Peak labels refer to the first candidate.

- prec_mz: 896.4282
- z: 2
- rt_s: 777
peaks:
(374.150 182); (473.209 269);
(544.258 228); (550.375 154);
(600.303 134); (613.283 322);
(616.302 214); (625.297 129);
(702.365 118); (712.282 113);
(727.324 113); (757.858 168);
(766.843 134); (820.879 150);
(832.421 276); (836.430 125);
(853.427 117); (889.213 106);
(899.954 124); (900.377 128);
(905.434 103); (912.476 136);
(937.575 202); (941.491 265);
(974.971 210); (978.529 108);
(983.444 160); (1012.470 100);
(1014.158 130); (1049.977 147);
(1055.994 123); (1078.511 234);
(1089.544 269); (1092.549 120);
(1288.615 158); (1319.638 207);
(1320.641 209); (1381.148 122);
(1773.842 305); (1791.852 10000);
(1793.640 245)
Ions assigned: 1319.638 [y14] | 374.150 [b3] | 473.209 [b4] | 544.258 [b5] | 616.302 [y13-NH3 2+] | 613.283 [b6-H2O] | 900.377 [b9-H2O] | 757.858 [b15-H2O 2+] | 1791.852 [precursor] | 1320.641 [y14 isotope]
Top hit: (ac)-TTEVASASEVKKGSDPSG [0.60]
Precursor neutral mass: 1790.842 Da

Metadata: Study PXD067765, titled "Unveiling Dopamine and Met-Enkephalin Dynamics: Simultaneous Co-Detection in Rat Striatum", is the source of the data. Sampled organism(s): Rattus norvegicus. Fast-scan cyclic voltammetry at carbon microelectrodes was used to co-detect dopamine and met-enkephalin release in rat striatal slices under electrical stimulation of varying parameters. Peptides released from slices were captured on C18 microbeads and analysed by mass spectrometry to validate the enkephalin signals. Sample details: material: striatal slice releasate; extract: C18 microbead capture. Digestion enzyme: none used. Note that the instrument was timsTOF Pro 2.